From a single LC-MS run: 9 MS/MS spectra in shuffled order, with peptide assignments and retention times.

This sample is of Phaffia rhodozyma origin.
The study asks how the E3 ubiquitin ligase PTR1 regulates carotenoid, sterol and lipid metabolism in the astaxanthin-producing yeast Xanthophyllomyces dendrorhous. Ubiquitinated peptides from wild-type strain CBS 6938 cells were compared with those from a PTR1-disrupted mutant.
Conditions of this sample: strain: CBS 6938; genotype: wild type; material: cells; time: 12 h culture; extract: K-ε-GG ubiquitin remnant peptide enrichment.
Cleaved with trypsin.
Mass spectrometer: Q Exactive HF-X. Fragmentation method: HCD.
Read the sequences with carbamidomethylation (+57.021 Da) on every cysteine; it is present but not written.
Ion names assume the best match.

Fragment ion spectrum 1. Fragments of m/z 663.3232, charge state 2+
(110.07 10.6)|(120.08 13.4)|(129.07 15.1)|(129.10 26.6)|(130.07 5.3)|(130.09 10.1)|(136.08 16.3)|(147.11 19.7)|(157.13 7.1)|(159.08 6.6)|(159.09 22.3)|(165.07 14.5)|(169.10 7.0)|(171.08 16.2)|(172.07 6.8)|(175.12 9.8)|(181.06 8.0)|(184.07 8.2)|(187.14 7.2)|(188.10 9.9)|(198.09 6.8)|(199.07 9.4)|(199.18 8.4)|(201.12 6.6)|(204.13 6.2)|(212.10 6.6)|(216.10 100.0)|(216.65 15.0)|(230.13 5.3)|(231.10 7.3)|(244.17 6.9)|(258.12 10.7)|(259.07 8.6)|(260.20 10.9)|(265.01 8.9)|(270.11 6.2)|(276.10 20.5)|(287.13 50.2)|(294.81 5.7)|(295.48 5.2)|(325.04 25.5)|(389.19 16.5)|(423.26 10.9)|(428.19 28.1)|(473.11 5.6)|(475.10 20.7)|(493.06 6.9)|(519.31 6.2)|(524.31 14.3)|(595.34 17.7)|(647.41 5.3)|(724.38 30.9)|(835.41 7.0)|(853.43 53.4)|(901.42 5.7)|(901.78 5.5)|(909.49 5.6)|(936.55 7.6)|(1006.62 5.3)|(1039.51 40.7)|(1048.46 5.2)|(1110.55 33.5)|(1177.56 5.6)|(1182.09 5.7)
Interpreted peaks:
y1	147.11
y2	260.20
y3	423.26
y4	524.31
y5	595.34
y6	724.38
y7	853.43
y8	1039.51
y9	1110.55
b2	216.10
b3	287.13
y1-H2O	129.10
y1-NH3	130.09
y7-H2O	835.41
b2-H2O	198.09
b2-NH3	199.07
b3-NH3	270.11
a2	188.10
AW-CO internal	230.13
AW internal	258.12
imm Y	136.08
imm W	159.09
Candidate peptides: {"TNAWEEATYLK": "99%"}
RT: 74.0 min

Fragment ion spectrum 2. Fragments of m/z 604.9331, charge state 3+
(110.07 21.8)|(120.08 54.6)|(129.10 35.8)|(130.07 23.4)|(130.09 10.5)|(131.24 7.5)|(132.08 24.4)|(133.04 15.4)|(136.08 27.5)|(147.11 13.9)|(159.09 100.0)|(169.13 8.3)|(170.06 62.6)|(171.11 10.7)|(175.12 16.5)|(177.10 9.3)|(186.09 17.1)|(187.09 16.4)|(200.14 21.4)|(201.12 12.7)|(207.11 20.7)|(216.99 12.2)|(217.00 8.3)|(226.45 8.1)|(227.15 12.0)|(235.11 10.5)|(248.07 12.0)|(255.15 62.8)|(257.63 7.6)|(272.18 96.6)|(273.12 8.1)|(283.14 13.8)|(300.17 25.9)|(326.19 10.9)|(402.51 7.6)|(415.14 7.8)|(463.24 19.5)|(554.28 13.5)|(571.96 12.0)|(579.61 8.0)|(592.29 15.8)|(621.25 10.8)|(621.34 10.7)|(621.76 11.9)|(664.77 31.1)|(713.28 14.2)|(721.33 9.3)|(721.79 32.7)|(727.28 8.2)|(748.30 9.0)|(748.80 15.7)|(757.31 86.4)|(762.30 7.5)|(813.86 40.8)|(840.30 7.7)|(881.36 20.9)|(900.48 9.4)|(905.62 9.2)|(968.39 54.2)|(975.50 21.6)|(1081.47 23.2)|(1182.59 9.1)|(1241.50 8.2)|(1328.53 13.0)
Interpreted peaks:
y1	147.11
y3	463.24
y4	592.29
y5	721.33
y6	881.36
y7	968.39
y8	1081.47
y9	1241.50
y9^2	621.25
y10	1328.53
y10^2	664.77
y11^2	721.79
y12^2	757.31
y13^2	813.86
b2	300.17
y1-H2O	129.10
y1-NH3	130.09
y11-NH3^2	713.28
y12-H2O^2	748.30
y12-NH3^2	748.80
b5-H2O	554.28
a2	272.18
AN internal	186.09
LS internal	201.12
SC internal	248.07
ANS internal	273.12
imm C(cam)	133.04
imm W	159.09
y9^2 13C	621.76
Candidate peptides: {"WLANSCLSCEECRK": "99%"}
RT: 50.0 min

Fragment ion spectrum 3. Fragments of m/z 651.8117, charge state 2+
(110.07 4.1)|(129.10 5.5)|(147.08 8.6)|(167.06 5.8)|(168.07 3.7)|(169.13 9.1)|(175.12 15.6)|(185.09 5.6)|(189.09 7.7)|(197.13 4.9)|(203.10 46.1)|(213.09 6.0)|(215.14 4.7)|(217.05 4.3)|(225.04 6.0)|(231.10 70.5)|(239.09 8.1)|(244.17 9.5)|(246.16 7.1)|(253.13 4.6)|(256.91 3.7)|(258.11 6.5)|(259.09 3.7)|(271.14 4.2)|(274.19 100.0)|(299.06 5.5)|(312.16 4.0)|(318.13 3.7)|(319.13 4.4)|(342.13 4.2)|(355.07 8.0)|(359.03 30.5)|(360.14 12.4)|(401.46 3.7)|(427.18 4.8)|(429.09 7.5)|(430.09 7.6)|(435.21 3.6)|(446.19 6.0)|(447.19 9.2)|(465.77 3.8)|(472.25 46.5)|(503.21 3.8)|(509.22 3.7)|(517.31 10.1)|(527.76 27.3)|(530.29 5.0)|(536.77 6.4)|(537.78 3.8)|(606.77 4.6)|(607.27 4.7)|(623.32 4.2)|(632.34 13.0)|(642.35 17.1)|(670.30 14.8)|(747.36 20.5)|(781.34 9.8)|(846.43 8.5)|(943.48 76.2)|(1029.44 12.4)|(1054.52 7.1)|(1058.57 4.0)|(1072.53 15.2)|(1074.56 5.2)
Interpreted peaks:
y1	175.12
y2	274.19
y4	517.31
y5	632.34
y6	747.36
y7	846.43
y8	943.48
y8^2	472.25
y9	1072.53
y9^2	536.77
b2	231.10
b3	360.14
b9	1029.44
y9-H2O	1054.52
y9-H2O^2	527.76
b2-H2O	213.09
b3-H2O	342.13
a2	203.10
PV-CO internal	169.13
PV internal	197.13
EE internal	259.09
PVD internal	312.16
PVDD internal	427.18
PVDDKD internal	670.30
Candidate peptides: {"TEEPVDDKDVR": "99%"}
RT: 17.8 min

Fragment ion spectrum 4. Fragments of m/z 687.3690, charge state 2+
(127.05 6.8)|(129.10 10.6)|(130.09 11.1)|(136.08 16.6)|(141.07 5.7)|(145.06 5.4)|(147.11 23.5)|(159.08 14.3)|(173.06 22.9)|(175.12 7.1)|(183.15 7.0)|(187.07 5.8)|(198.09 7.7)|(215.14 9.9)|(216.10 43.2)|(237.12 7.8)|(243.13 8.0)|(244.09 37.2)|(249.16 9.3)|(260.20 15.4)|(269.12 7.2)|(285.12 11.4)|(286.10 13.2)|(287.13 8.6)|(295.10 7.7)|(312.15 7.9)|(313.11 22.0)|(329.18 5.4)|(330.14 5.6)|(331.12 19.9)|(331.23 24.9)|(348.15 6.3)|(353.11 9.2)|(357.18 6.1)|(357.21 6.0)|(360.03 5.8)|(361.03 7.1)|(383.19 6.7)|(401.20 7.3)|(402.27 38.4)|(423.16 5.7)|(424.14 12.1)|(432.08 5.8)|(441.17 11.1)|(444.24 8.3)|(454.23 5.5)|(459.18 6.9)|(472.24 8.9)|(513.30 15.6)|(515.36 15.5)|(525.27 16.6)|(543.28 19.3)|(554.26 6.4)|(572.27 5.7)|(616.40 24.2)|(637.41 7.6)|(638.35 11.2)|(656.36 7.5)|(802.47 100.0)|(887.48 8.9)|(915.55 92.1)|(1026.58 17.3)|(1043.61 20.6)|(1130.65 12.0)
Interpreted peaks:
y1	147.11
y2	260.20
y3	331.23
y4	402.27
y5	515.36
y6	616.40
y8	802.47
y9	915.55
y10	1043.61
y11	1130.65
b2	173.06
b3	244.09
b4	331.12
b5	459.18
b6	572.27
y1-H2O	129.10
y1-NH3	130.09
y10-NH3	1026.58
y10-H2O^2	513.30
b4-H2O	313.11
b5-H2O	441.17
b6-H2O	554.26
a2	145.06
a3	216.10
AS-H2O internal	141.07
AS internal	159.08
DA internal	187.07
TI internal	215.14
ASQ-H2O internal	269.12
ASQ internal	287.13
SQL internal	329.18
QLD internal	357.18
ATIA internal	357.21
LDAT internal	401.20
Candidate peptides: {"GDASQLDATIAAIK": "99%"}
RT: 81.0 min

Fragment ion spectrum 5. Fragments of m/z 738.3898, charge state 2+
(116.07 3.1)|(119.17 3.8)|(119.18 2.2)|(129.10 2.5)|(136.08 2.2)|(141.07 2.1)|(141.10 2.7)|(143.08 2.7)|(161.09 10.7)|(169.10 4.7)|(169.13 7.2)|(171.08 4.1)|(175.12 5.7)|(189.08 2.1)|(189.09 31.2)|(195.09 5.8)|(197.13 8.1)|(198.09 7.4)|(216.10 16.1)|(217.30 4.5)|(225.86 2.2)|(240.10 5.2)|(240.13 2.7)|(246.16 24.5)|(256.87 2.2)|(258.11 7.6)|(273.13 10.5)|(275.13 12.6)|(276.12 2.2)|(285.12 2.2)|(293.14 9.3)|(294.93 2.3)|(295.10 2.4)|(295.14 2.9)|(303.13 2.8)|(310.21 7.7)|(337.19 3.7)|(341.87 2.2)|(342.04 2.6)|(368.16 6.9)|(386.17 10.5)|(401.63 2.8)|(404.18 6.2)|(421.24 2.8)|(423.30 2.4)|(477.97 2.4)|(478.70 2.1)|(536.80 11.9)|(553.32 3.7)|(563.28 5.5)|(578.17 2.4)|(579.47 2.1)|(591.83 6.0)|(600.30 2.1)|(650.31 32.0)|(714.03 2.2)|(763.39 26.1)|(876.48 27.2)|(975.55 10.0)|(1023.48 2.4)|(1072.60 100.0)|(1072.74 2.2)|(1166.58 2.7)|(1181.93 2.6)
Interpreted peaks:
y1	175.12
y2	246.16
y5	563.28
y6	650.31
y7	763.39
y8	876.48
y9	975.55
y10	1072.60
y10^2	536.80
b2	189.09
b3	276.12
b4	404.18
b6	600.30
y11-H2O^2	591.83
b2-H2O	171.08
b3-H2O	258.11
b4-H2O	386.17
a2	161.09
PV-CO internal	169.13
PV internal	197.13
SQ-H2O internal	198.09
SQ internal	216.10
SSQ-H2O internal	285.12
SSQ internal	303.13
PVL internal	310.21
PVLI internal	423.30
Candidate peptides: {"TSSQPVLISTTDAR": "99%"}
RT: 48.4 min

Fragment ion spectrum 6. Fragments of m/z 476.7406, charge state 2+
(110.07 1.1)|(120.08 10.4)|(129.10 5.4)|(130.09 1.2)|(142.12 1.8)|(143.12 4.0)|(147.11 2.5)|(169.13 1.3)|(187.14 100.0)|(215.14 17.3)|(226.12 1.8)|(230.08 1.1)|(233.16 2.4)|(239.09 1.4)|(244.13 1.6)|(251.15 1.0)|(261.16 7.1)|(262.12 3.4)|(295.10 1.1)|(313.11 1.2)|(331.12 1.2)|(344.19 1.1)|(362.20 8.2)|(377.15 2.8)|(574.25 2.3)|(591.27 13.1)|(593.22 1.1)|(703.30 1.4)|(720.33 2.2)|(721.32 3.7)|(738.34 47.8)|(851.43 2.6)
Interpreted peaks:
y1	147.11
y2	261.16
y6	738.34
y7	851.43
b2	215.14
b3	362.20
b5	591.27
y1-H2O	129.10
y1-NH3	130.09
y2-NH3	244.13
y6-H2O	720.33
y6-NH3	721.32
b3-H2O	344.19
b5-NH3	574.25
a2	187.14
ND internal	230.08
FN internal	262.12
NDT-H2O internal	313.11
NDT internal	331.12
FND internal	377.15
imm F	120.08
Candidate peptides: {"TLFNDTNK": "99%"}
RT: 31.4 min

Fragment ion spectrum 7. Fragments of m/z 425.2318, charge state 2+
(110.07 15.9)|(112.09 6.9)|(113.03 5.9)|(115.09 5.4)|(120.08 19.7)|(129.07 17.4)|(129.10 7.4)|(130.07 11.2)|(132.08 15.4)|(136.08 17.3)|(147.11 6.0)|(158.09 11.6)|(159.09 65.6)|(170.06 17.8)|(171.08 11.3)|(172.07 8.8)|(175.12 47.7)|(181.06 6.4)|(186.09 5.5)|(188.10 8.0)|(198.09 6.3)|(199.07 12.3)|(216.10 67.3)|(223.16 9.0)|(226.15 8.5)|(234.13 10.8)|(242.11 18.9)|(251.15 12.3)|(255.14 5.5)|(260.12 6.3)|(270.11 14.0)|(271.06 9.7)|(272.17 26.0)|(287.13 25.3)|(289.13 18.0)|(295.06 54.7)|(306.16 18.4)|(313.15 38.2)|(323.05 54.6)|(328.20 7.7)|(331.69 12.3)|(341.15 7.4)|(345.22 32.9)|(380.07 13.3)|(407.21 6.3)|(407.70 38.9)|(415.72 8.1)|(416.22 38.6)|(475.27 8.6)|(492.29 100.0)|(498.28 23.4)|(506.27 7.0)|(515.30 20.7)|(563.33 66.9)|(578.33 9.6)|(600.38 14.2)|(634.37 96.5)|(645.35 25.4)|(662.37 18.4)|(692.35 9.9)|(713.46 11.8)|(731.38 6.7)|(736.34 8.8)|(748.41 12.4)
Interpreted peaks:
y1	175.12
y3	345.22
y4	492.29
y5	563.33
y6	634.37
y7	748.41
b2	216.10
b3	287.13
y1-NH3	158.09
y3-NH3	328.20
y4-NH3	475.27
y7-NH3	731.38
b2-H2O	198.09
b2-NH3	199.07
b3-NH3	270.11
b4-NH3	341.15
a2	188.10
NA internal	186.09
imm R-NH3	112.09
imm F	120.08
Candidate peptides: {"TNAAFGLR": "99%"}
RT: 40.3 min

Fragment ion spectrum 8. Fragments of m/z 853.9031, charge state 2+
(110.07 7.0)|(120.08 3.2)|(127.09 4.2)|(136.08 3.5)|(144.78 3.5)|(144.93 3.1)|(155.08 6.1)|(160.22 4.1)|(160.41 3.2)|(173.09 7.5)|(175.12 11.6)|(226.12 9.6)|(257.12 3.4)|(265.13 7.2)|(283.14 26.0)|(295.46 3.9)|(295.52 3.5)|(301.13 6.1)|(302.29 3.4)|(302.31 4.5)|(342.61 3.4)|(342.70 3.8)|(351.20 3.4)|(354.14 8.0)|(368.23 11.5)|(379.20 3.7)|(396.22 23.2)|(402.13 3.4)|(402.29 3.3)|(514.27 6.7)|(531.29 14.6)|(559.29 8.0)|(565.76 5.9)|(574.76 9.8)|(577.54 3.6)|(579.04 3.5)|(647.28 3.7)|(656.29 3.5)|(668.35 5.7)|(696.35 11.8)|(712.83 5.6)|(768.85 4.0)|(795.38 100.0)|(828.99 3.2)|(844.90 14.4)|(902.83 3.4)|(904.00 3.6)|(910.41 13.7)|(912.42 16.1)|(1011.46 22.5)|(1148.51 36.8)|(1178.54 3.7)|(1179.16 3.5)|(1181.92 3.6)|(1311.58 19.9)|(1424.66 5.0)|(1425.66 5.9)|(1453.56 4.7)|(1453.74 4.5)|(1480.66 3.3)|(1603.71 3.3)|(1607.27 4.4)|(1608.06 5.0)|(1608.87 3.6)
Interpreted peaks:
y1	175.12
y7	795.38
y8	910.41
y9	1011.46
y10	1148.51
y10^2	574.76
y11	1311.58
y11^2	656.29
y12	1424.66
y12^2	712.83
b2	155.08
b3	283.14
b4	396.22
b5	559.29
b6	696.35
b8	912.42
y10-H2O^2	565.76
y11-H2O^2	647.28
b3-H2O	265.13
b4-NH3	379.20
a2	127.09
a4	368.23
a5	531.29
a6	668.35
precursor-H2O^2	844.90
PQ internal	226.12
YH internal	301.13
HTD internal	354.14
imm H	110.07
imm F	120.08
imm Y	136.08
y12 13C	1425.66
Candidate peptides: {"GPQLYHTDPSGTFMR": "99%"}
RT: 60.2 min

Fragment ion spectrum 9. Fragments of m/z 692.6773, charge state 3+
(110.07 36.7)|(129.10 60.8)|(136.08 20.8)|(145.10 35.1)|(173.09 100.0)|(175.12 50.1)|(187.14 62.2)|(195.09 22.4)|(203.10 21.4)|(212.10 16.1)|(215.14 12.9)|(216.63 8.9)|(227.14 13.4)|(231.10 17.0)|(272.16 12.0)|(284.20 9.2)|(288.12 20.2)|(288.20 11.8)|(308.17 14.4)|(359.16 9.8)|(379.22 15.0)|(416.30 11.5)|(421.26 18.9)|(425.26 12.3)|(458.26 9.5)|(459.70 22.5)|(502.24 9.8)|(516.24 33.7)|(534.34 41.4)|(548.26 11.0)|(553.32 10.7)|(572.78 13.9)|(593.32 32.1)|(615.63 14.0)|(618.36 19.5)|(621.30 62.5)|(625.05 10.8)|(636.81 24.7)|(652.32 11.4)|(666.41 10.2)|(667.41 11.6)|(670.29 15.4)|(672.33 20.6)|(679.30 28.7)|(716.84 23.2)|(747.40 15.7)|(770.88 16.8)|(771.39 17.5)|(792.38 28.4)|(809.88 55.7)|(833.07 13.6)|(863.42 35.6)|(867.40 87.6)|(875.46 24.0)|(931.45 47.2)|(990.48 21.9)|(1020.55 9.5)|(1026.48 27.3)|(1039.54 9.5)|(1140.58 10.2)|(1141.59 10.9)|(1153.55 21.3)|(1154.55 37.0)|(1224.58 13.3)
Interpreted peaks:
y1	175.12
y2	288.20
y6^2	379.22
y11^2	652.32
y12^2	716.84
y13^2	809.88
y14^2	867.40
y15^2	931.45
y15^3	621.30
b2	215.14
b4	458.26
a2	187.14
EQT internal	359.16
Candidate peptides: {"TLKDWEQTMADRPESIR": "99%"}
Likely co-fragmented peptide: TAVPASIHCDHLIQAYDGAESDLKR/4 at m/z 692.59, with b2 173.09, b3 272.16, y3 416.30, y5 618.36, y6 747.40, y8 875.46, y9 990.48, y10 1153.55, y11 1224.58
RT: 72.5 min